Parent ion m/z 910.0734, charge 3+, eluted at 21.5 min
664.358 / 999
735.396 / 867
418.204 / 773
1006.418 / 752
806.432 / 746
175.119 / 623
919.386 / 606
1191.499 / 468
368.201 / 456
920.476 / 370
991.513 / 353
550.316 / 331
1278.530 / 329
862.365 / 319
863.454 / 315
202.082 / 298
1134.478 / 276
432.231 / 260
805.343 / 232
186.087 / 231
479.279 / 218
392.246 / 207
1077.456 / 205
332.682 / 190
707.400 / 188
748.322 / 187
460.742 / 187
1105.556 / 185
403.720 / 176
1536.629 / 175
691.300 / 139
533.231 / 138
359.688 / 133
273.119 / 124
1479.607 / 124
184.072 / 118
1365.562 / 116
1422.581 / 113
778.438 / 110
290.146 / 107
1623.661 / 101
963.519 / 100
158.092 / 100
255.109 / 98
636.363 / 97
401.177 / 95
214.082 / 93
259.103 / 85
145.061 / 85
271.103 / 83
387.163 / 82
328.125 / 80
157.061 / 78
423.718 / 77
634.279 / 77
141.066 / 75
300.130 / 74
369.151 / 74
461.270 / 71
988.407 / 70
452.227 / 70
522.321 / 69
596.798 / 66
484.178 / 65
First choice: [TMTpro]-SSANAAGGANSGGGSSGGASGGGGGTDQDR
Probability: 99%
Other contenders: none
Chemical formula: C96[13C]7H167N37[15N]2O48; Monoisotopic mass: 2727.2001 Da; Mass error: -0.6 ppm; Bond coverage: 29 of 29; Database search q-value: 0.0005
Peak annotations: 145.06 -> internal-SG, 158.09 -> y1-NH3, 175.12 -> y1, 184.07 -> internal-NS-H2O, 186.09 -> internal-AN, 202.08 -> internal-NS, 259.10 -> internal-NSG, 273.12 -> y2-NH3, 290.15 -> y2, 300.13 -> internal-GGAN, 392.25 -> b1, 401.18 -> y3-NH3, 418.20 -> y3, 461.27 -> b2-H2O, 479.28 -> b2, 522.32 -> a3, 533.23 -> y4, 550.32 -> b3, 634.28 -> y5, 636.36 -> a4, 664.36 -> b4, 691.30 -> y6, 707.40 -> a5, 735.40 -> b5, 748.32 -> y7, 778.44 -> a6, 805.34 -> y8, 806.43 -> b6, 862.37 -> y9, 863.45 -> b7, 919.39 -> y10, 920.48 -> b8, 963.52 -> a9, 988.41 -> y11-H2O, 991.51 -> b9, 1006.42 -> y11, 1077.46 -> y12, 1105.56 -> b10, 1134.48 -> y13, 1191.50 -> y14, 1278.53 -> y15, 1365.56 -> y16, 1422.58 -> y17, 1479.61 -> y18, 1536.63 -> y19, 1623.66 -> y20

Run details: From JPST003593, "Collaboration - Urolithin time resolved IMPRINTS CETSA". The sample is from Homo sapiens. Recorded for this sample: strain: HEK293; material: cells; fraction: 18. Enzymatic digestion was performed using trypsin. The mass spectrometer used was Q Exactive, with HCD as the fragmentation method.